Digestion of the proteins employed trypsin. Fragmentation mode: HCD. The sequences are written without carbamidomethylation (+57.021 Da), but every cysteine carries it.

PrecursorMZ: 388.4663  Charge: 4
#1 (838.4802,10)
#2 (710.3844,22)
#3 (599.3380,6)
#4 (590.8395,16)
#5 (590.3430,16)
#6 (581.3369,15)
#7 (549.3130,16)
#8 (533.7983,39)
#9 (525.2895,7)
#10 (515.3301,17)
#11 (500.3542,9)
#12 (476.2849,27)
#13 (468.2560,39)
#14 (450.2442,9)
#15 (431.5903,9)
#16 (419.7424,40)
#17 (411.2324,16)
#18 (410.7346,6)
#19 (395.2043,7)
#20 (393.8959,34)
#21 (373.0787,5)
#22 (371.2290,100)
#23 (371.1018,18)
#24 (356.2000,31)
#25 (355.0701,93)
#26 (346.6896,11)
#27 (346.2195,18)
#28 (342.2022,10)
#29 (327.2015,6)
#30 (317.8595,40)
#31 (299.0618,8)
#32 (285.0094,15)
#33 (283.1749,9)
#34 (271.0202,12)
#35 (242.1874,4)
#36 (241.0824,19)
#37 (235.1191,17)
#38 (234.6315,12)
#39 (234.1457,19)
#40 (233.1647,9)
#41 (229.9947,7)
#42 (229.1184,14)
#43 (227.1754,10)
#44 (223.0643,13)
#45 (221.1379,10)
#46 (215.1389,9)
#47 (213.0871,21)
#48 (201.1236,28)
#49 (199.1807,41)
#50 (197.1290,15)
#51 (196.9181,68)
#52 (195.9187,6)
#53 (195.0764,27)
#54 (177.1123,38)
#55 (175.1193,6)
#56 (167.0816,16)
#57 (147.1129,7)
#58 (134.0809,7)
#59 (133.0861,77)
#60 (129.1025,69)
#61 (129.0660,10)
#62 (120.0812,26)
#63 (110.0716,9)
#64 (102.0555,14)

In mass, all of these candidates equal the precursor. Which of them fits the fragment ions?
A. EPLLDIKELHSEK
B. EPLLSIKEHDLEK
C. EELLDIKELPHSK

Answer: C (EELLDIKELPHSK). Count of matched b and y ions: 1 for A, 1 for B and 15 for C.

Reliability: 99%
Fragment matches:
102.0555,a1
110.0716,imm. H
129.1025,y1-H2O
147.1129,y1
234.1457,y2
234.6315,y4²⁺
241.0824,b2-H2O
317.8595,y8³⁺
342.2022,internal LLD
346.6896,y6-H2O²⁺
356.2000,y9³⁺
371.2290,internal IKE
393.8959,y10³⁺
410.7346,y7-H2O²⁺
411.2324,y7-NH3²⁺
419.7424,y7²⁺
431.5903,y11³⁺
450.2442,y4-H2O
468.2560,y4
476.2849,y8²⁺
525.2895,y9-NH3²⁺
533.7983,y9²⁺
581.3369,y5
590.3430,y10²⁺
590.8395,y10²⁺ isotope
710.3844,y6
838.4802,y7